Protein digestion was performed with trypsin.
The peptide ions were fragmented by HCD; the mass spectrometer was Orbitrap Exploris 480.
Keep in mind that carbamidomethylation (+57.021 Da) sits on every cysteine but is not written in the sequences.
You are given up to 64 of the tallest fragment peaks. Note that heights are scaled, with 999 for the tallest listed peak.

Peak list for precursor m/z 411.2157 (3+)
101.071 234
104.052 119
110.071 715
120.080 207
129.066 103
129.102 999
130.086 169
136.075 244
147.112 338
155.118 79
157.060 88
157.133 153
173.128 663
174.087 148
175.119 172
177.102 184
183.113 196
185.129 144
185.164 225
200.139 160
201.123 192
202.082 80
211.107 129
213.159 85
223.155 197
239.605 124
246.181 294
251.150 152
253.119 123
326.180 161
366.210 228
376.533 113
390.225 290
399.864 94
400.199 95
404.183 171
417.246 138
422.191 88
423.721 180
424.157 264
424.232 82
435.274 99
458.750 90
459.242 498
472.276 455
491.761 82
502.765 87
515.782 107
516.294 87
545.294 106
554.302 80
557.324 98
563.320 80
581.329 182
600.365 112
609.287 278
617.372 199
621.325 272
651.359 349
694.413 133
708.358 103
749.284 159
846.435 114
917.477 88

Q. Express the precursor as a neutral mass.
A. Multiplying (m/z − 1.00728) by 3 gives a neutral mass of 1230.625 Da.

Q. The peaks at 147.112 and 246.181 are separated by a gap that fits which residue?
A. The match is valine (V): gap 99.069, residue mass 99.068.

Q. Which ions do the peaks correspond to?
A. 147.112 [y1], 246.181 [y2], 472.276 [y4], 600.365 [y5], 366.210 [y6++], 846.435 [y7], 423.721 [y7++], 917.477 [y8], 459.242 [y8++], 515.782 [y9++], 202.082 [b2], 129.102 [y1-H2O], 130.086 [y1-NH3], 174.087 [a2], 104.052 [M immonium]

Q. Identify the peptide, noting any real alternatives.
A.
  NSLAN[+0.9840]MKPEVK, high

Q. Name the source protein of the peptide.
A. OmpA family protein (DWX27_06550, A0A3E4I2T6, Bacteroides intestinalis), residues 264 to 274.

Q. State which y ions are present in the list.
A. y1, y2, y4, y5, y6, y7, y8 and y9.

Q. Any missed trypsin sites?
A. No site was missed.